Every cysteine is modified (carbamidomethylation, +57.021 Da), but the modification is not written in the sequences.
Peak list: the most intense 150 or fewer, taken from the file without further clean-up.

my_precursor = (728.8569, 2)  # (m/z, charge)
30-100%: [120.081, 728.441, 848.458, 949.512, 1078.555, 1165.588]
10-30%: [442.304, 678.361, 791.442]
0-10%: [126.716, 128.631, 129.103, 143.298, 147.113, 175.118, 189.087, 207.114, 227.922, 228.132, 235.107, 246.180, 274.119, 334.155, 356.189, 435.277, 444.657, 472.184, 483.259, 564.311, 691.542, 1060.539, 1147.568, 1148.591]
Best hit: GSFSETGINEFLR
Estimated probability: 99%
Elemental formula: C64H97N17O22 | Mass error: -0.1 ppm | Intensity explained: 72% | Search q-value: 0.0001 | Residues whose order the peaks leave open: G1-F3, F11-L12
Peak annotations:
120.08  immonium F
175.12  y1
207.11  int. SF-CO
235.11  int. SF
274.12  b3-H2O
435.28  y3
564.31  y4
678.36  y5
791.44  y6
848.46  y7
949.51  y8
1060.54  y9-H2O
1078.56  y9
1147.57  y10-H2O
1165.59  y10

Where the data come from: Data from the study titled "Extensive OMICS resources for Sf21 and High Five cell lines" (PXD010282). The study's record names Spodoptera frugiperda and Trichoplusia ni. Experimental condition: strain: High Five; material: cells; extract: tryptic peptides, high pH reversed-phase prefractionated; method: MaxQuant Andromeda peak list, HCD FTMS. The peptides result from digestion with trypsin. Peaks come from MaxQuant's processed lists, in which most multiply charged fragments are given as 1+.